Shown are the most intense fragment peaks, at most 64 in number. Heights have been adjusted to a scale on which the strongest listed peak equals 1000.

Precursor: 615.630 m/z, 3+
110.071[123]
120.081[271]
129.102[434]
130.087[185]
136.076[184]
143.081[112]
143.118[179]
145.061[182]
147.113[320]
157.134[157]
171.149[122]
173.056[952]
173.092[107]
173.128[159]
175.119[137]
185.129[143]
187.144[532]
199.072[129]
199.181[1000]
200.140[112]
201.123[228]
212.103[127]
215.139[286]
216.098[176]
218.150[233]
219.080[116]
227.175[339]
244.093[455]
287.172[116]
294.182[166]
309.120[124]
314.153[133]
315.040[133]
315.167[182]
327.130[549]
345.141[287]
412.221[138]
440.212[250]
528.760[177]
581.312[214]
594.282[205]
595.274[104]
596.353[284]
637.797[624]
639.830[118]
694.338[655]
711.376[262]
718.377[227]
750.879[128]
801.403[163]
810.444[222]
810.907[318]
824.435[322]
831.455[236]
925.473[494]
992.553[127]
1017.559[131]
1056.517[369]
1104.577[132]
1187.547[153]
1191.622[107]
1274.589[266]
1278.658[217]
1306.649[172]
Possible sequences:
#1 DGATILSMMDVDHQIAK (0.90)
Modifications: none; Calculated monoisotopic mass: 1843.8808 Da; Matched intensity: 70%; Cleavages seen: 13 of 16; Protein: T-complex protein 1 subunit epsilon (CCT5, P48643); Location: 73-89; Species: Homo sapiens; Precursor neutral mass: 1843.868 Da; Stretches of unproven order: D1-G2, H13-I15
Matched peaks: int. IL-CO = 199.181, b2 = 173.056, y12++ = 694.338, y11++ = 637.797, b4-H2O = 327.130, int. TI-CO = 187.144, y8 = 925.473, b3 = 244.093, y1-H2O = 129.102, y9 = 1056.517, int. IL = 227.175, y1 = 147.113, b4 = 345.141, int. TI = 215.139, y5 = 596.353, y11 = 1274.589, y6 = 711.376, b5-H2O = 440.212, y2 = 218.150, y2-NH3 = 201.123, y7 = 810.444, y10++ = 594.282, y1-NH3 = 130.087, a2 = 145.061, y9++ = 528.760, a3 = 216.098, y14++ = 801.403, int. IA-CO = 157.134, y10 = 1187.547, int. IA = 185.129, y13++ = 750.879, H immonium = 110.071, int. SM = 219.080, y2-H2O = 200.140, int. AT = 173.092

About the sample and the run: The sample under study is from Homo sapiens. The data were collected using HCD fragmentation.